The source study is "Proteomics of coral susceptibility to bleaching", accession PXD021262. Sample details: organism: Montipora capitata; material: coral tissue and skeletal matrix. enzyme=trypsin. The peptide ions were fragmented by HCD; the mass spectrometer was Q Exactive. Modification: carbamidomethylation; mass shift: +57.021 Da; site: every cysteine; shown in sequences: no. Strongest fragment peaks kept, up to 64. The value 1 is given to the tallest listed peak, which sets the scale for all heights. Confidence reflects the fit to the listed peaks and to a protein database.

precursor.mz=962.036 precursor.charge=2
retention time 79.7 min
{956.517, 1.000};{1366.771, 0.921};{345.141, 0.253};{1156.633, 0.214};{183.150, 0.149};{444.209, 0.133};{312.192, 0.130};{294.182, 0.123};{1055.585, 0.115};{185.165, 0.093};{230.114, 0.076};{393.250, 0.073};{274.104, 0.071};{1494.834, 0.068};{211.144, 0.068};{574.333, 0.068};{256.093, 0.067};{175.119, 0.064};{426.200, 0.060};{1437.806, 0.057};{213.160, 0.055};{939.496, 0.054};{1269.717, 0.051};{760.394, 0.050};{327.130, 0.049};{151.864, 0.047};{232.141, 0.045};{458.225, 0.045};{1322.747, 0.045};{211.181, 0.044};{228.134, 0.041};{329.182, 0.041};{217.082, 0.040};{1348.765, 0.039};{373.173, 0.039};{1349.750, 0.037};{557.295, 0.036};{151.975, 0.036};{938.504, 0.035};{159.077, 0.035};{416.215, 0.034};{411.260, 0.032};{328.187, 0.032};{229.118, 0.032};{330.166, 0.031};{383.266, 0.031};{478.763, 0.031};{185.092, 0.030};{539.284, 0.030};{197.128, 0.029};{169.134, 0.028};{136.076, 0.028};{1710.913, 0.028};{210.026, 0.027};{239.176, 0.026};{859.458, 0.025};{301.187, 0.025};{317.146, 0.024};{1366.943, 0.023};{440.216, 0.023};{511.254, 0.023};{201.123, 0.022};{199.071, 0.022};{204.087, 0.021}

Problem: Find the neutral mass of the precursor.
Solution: 1922.057 Da, the result of (m/z minus 1.00728) times 2.

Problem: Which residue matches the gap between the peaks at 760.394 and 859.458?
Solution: A gap of 99.064 fits valine (V), residue mass 99.068.

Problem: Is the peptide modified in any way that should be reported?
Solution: No modifications to list.

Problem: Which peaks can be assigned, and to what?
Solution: 175.119 y1 +R | 232.141 y2 +G | 574.333 y5 +QTL | 760.394 y7 +GE | 859.458 y8 +V | 956.517 y9 +P | 478.763 y9^2+ | 1055.585 y10 +V | 1156.633 y11 +T | 1269.717 y12 +I | 1366.771 y13 +P | 1437.806 y14 +A | 1494.834 y15 +G | 1710.913 y17 +DT | 213.160 b2 +VI | 328.187 b3 +D | 557.295 b6 +TGA | 938.504 y9-18 | 939.496 y9-17 | 1348.765 y13-18 | 539.284 b6-18 | 185.165 a2 | 159.077 internal TG | 169.134 internal VP-28 | 183.150 internal PI-28 | 197.128 internal VP | 199.071 internal DT-18 | 201.123 internal TV | 211.144 internal PI | 217.082 internal DT | 229.118 internal ID | 230.114 internal QT | 256.093 internal DTG-18 | 274.104 internal DTG | 294.182 internal PIT-18 | 312.192 internal PIT | 330.166 internal IDT | 345.141 internal DTGA | 411.260 internal PITV | 511.254 internal PVGEQ

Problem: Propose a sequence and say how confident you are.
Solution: VIDTGAPITVPVGEQTLGR
Est. probability: 0.99
Also possible: none

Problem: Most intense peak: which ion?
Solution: The m/z 956.517 peak is y9, meaning the last 9 residues (PVGEQTLGR), charge 1+.